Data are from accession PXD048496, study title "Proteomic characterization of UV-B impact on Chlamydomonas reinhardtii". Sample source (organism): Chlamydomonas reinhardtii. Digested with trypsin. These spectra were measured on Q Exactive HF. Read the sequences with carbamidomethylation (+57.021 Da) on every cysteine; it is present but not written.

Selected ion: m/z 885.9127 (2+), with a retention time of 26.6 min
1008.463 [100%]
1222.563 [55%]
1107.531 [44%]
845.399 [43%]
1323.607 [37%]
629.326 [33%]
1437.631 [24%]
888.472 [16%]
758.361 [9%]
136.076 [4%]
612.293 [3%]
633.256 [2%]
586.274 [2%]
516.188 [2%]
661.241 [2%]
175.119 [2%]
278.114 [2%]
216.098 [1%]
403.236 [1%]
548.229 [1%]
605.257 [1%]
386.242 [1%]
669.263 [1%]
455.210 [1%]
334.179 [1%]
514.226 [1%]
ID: IGYNTDVYSEPEVER
Posterior probability: 99%
Competing matches: none
Mods: none
Formula: C77H115N19O29
Theoretical neutral mass: 1769.8108 Da
Error: +0.0 ppm
Explained intensity: 92%
Bonds covered: 10 of 14
Protein match: 3-isopropylmalate dehydrogenase (CHLRE_07g325400v5, A8I7N8)
Residues: 197-211
Stretches of unproven order: I1-Y3, P11-E12, V13-E14
Annotation:
immonium Y 136.08
y1 175.12
internal NT 216.10
internal YN 278.11
b3 334.18
y3 403.24
internal EPEV 455.21
y5-17 612.29
y5 629.33
y6 758.36
y7 845.40
y8 1008.46
y9 1107.53
y10 1222.56
y11 1323.61
y12 1437.63